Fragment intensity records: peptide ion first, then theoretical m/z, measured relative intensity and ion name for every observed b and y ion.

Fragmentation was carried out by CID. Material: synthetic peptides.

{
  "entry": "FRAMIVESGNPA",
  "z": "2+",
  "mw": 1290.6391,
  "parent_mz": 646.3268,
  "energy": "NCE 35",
  "mass_to_charge": [187.108, 301.151, 304.177, 358.172, 445.204, 496.255, 506.254, 553.277, 572.793, 574.247, 601.803, 619.338, 673.315, 718.407, 786.399, 847.449, 917.440, 934.482, 988.477, 991.503, 1105.546],
  "intensity": [14, 2, 1, 2, 9, 2, 5, 16, 5, 20, 15, 22, 13, 32, 4, 25, 1, 8, 3, 5, 100],
  "ann": ["y2", "y3", "b2", "y4", "y5", "b9^2", "b4", "b10^2", "y11^2", "y6", "b11^2", "b5", "y7", "b6", "y8", "b7", "y9", "b8", "y10", "b9", "b10"]
}

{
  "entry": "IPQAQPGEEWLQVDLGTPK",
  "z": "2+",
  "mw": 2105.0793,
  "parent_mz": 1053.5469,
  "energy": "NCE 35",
  "mass_to_charge": [339.203, 345.213, 402.235, 410.240, 515.319, 538.298, 630.346, 635.351, 643.343, 707.864, 729.414, 736.375, 784.901, 821.415, 848.931, 857.473, 884.449, 948.479, 950.458, 970.557, 997.005, 1136.537, 1156.636, 1249.621, 1285.679, 1377.680, 1414.721, 1471.743, 1476.748, 1568.796, 1591.775, 1696.854, 1704.859, 1761.881, 1767.891, 1862.928],
  "intensity": [2, 1, 3, 6, 10, 36, 6, 9, 2, 7, 7, 2, 6, 5, 2, 7, 3, 6, 9, 5, 27, 8, 9, 7, 7, 2, 1, 5, 6, 100, 7, 3, 2, 1, 4, 2],
  "ann": ["b3", "y3", "y4", "b4", "y5", "b5", "y6", "b6", "y11^2", "y12^2", "y7", "y13^2", "y14^2", "b8", "y15^2", "y8", "y16^2", "y17^2", "b9", "y9", "y18^2", "b10", "y10", "b11", "y11", "b12", "y12", "y13", "b13", "y14", "b14", "y15", "b15", "b16", "y16", "b17"]
}

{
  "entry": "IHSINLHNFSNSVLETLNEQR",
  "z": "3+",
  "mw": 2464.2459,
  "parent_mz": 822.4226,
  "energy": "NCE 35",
  "mass_to_charge": [251.150, 283.158, 303.178, 338.182, 380.701, 408.230, 432.220, 445.222, 451.266, 465.251, 501.764, 538.785, 546.263, 551.299, 565.309, 582.301, 594.815, 639.323, 651.836, 659.347, 678.393, 682.839, 695.352, 732.373, 760.395, 768.886, 788.915, 815.452, 853.436, 889.437, 903.960, 929.495, 950.979, 960.502, 1002.521, 1008.001, 1017.524, 1064.543, 1076.564, 1082.045, 1101.590, 1108.059, 1146.074, 1163.596, 1176.588, 1188.622, 1277.639, 1302.665, 1364.671, 1389.697, 1463.739, 1650.808],
  "intensity": [8, 1, 8, 2, 1, 2, 8, 2, 2, 6, 2, 5, 49, 2, 3, 6, 1, 14, 3, 28, 6, 41, 2, 100, 55, 4, 90, 3, 58, 63, 38, 4, 4, 34, 94, 7, 15, 8, 4, 18, 17, 68, 8, 2, 2, 7, 2, 5, 2, 4, 3, 1],
  "ann": ["b2", "b5^2", "y2", "b3", "y6^2", "b7^2", "y3", "y7^2", "b4", "b8^2", "y8^2", "b9^2", "y4", "y9^2", "b5", "b10^2", "y10^2", "b11^2", "y11^2", "y5", "b6", "b12^2", "y12^2", "b13^2", "y6", "y13^2", "b14^2", "b7", "b15^2", "y7", "b16^2", "b8", "y16^2", "b17^2", "y8", "y17^2", "b18^2", "y18^2", "b9", "b19^2", "y9", "y19^2", "b20^2", "b10", "y20^2", "y10", "b11", "y11", "b12", "y12", "b13", "y14"]
}

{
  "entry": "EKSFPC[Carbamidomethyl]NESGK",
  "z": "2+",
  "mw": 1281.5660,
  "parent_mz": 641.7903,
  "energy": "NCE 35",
  "mass_to_charge": [258.145, 291.166, 345.177, 492.245, 534.252, 577.269, 589.298, 694.282, 791.335, 938.404, 992.414, 1025.436],
  "intensity": [8, 8, 5, 12, 5, 12, 5, 5, 100, 20, 5, 55],
  "ann": ["b2", "y3", "b3", "b4", "y5", "y10^2", "b5", "y6", "y7", "y8", "b8", "y9"]
}

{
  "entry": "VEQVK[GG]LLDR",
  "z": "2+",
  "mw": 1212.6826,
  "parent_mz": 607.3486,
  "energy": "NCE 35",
  "mass_to_charge": [175.119, 229.118, 290.146, 357.177, 379.730, 403.230, 406.237, 429.264, 456.245, 493.293, 516.314, 557.814, 698.383, 758.452, 811.467, 857.520, 924.551, 985.579, 1039.578, 1114.621],
  "intensity": [12, 19, 72, 54, 5, 58, 1, 6, 39, 43, 95, 25, 48, 100, 32, 58, 66, 39, 25, 1],
  "ann": ["y1", "b2", "y2", "b3", "y5^2", "y3", "b6^2", "y6^2", "b4", "y7^2", "y4", "y8^2", "b5", "y5", "b6", "y6", "b7", "y7", "b8", "y8"]
}